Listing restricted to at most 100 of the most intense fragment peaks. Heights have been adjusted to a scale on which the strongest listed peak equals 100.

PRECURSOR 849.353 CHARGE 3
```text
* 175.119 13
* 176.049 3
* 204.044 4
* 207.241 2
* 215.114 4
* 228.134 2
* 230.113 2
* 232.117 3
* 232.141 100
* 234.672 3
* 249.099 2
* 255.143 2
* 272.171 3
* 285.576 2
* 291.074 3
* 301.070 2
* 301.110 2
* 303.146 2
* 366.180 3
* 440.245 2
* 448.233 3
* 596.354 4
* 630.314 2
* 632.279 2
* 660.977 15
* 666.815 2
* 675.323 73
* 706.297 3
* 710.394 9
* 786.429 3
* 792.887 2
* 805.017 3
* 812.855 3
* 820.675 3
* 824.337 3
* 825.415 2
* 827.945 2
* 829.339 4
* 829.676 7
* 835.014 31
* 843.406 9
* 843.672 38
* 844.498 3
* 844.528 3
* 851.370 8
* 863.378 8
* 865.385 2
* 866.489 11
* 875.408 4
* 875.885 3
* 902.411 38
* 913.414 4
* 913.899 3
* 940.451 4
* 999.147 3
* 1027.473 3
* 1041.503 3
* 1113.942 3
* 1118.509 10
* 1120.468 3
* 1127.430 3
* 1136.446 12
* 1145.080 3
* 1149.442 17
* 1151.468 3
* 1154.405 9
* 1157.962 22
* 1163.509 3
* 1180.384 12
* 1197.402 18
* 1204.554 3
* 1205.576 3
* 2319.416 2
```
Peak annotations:
ion	m/z
y1 +R	175.119
y2 +G	232.141
y6	706.297
y8 +PV	902.411
y12²⁺	675.323
y14²⁺ +C[Carbamidomethyl]D	812.855
y15²⁺ +T	863.378
b1 +[Carbamyl]-C[Carbamidomethyl]	204.044
b2 +S	291.074
b9	1197.402
b19²⁺	1157.962
y2-NH3	215.114
y9-NH3	1041.503
y10-NH3	1204.554
y12-NH3²⁺	666.815
y20-NH3²⁺	1163.509
b9-NH3	1180.384
b19-NH3²⁺	1149.442
a1	176.049
p-NH3³⁺	843.672
int GAYR	448.233
Peptide: [Carbamyl]-C[Carbamidomethyl]SC[Carbamidomethyl]DRVTC[Carbamidomethyl]DGAYRPVC[Carbamidomethyl]AQDGR (strong, 90%)
PTMs: carbamylation on the N-terminus, carbamidomethylation on C1, carbamidomethylation on C3, carbamidomethylation on C8 and carbamidomethylation on C16
Chemical formula: C97H156N36O37S4
Calculated monoisotopic mass: 2545.0315 Da
Backbone bonds with an ion: 9 of 20
Source protein: Agrin (AGRN, O00468)
Protein's organism: Homo sapiens
Observed mass: 2545.037 Da
Order not shown by the fragments: C3-V6, C8-D9, G10-R13, P14-V15, C16-D19

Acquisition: Species sampled: Homo sapiens. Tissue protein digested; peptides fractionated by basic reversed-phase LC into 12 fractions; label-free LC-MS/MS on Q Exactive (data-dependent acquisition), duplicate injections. Sample conditions: material: lung tissue; clinical group: adjacent non-tumor lung; method: label-free LC-MS/MS, Q Exactive, basic reversed-phase fractionation; fraction: bRPLC fraction 04. Digestion was done with trypsin. Note that fragmentation was by HCD.